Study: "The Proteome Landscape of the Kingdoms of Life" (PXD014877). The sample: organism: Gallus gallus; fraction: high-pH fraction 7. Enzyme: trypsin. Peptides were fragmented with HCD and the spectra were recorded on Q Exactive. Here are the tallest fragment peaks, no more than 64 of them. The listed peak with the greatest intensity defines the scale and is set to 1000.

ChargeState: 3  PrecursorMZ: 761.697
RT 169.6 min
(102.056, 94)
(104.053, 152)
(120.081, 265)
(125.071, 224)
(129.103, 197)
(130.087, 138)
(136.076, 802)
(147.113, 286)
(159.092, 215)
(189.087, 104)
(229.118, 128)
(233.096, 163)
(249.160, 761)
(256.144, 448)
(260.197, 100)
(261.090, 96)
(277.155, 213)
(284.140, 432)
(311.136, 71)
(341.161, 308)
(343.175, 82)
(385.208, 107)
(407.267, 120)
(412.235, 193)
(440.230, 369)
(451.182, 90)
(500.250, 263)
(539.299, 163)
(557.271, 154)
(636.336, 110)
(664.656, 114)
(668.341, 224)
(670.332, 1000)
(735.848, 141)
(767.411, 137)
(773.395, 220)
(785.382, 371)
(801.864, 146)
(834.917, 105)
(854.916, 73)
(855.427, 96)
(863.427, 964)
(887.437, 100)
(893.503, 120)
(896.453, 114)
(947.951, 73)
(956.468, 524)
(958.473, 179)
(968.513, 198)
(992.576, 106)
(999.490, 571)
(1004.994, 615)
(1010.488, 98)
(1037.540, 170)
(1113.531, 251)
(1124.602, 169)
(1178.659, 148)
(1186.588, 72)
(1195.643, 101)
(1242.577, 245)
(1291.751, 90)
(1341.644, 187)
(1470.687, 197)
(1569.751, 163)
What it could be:
#1 MENC(cam)DENVLWVDYKNLIK, probability 90%
Modified residues: carbamidomethylation on C4
Elemental formula: C100H155N25O32S2
Monoisotopic mass: 2282.0711 Da
Explained intensity: 18%
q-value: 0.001
Peptide ends: one end was not made by the enzyme
Order not fixed by the main ion series: M1-E2, N3-V8, D12-L16
Assigned peaks:
imm. E	102.056
imm. M	104.053
y1-H2O	129.103
y1-NH3	130.087
imm. Y	136.076
y1	147.113
imm. W	159.092
a2	233.096
y2	260.197
b2	261.090
y7	893.503
y8	992.576
y9	1178.659
y10	1291.751